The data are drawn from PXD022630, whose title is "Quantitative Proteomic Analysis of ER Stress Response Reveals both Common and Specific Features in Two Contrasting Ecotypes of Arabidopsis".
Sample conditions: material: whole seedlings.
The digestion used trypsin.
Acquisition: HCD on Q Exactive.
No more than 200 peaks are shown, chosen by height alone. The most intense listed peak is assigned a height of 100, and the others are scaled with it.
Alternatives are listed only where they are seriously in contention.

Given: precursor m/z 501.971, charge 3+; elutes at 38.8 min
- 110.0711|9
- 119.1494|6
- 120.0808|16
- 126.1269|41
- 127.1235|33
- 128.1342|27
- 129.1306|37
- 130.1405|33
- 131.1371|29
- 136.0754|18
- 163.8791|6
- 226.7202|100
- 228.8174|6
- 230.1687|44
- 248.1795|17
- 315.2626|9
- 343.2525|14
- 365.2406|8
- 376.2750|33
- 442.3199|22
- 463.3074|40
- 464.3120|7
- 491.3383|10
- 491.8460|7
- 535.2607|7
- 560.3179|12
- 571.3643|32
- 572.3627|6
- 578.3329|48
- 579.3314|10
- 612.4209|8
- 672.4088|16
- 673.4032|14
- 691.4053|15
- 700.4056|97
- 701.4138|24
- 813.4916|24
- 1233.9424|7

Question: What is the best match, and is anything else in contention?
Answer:
#1 [+229.1629]-LVEELIDSK[+229.1629] | 99%

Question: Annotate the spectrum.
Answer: 126.1269 -> reporter | 127.1235 -> reporter | 128.1342 -> reporter | 129.1306 -> reporter | 130.1405 -> reporter | 131.1371 -> reporter | 230.1687 -> tag ion | 315.2626 -> a1 | 343.2525 -> b1 | 376.2750 -> y1 | 442.3199 -> b2 | 463.3074 -> y2 | 464.3120 -> y2 iso1 | 560.3179 -> y3-H2O | 571.3643 -> b3 | 572.3627 -> b3 iso1 | 578.3329 -> y3 | 579.3314 -> y3 iso1 | 672.4088 -> a4 | 673.4032 -> y4-H2O | 700.4056 -> b4 | 701.4138 -> b4 iso1 | 813.4916 -> b5

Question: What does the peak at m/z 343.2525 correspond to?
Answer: The peak at m/z 343.2525 is assigned to b1, which represents the first residue (L), charge 1+.

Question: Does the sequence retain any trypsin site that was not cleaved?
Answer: No.